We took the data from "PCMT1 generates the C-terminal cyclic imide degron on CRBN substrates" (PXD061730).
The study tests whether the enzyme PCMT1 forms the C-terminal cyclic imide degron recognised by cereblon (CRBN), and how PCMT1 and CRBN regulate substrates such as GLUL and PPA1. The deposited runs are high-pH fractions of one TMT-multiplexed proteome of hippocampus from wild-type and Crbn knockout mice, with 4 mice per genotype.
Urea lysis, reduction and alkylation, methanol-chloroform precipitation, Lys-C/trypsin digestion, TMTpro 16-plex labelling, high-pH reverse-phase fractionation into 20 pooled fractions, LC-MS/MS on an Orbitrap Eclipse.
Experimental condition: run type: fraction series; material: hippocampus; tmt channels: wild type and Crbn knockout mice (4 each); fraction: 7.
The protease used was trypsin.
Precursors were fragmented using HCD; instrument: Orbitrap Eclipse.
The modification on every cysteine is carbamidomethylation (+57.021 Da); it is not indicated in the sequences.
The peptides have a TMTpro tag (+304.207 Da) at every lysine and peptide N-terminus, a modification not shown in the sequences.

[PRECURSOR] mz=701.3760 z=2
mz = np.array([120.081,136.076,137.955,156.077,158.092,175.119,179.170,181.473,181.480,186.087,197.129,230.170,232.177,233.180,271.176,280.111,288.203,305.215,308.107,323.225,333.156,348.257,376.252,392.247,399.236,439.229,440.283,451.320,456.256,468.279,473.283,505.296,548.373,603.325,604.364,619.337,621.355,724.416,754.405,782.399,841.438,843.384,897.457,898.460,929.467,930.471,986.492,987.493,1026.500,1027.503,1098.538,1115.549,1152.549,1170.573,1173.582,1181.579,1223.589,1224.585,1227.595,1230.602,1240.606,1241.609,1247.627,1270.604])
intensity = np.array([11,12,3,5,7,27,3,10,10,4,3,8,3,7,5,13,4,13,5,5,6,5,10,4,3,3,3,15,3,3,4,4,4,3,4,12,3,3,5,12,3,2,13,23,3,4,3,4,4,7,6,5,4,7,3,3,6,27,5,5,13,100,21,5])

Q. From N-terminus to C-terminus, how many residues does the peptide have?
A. Residues: 10.

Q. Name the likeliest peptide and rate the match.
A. AEGGYFGQIR [99%]

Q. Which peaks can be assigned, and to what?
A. 120.081 imm F, 136.076 imm Y, 158.092 y1-NH3, 175.119 y1, 271.176 y2-NH3, 288.203 y2, 305.215 tag ion, 333.156 int FGQ, 348.257 a1, 376.252 b1, 399.236 y3-NH3, 456.256 y4-NH3, 473.283 y4, 505.296 b2, 603.325 y5-NH3, 619.337 b4, 754.405 a5, 782.399 b5, 897.457 y8, 929.467 b6, 986.492 b7, 1026.500 y9

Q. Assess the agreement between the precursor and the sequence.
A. Calc. m/z 701.3759, error +0.1 ppm.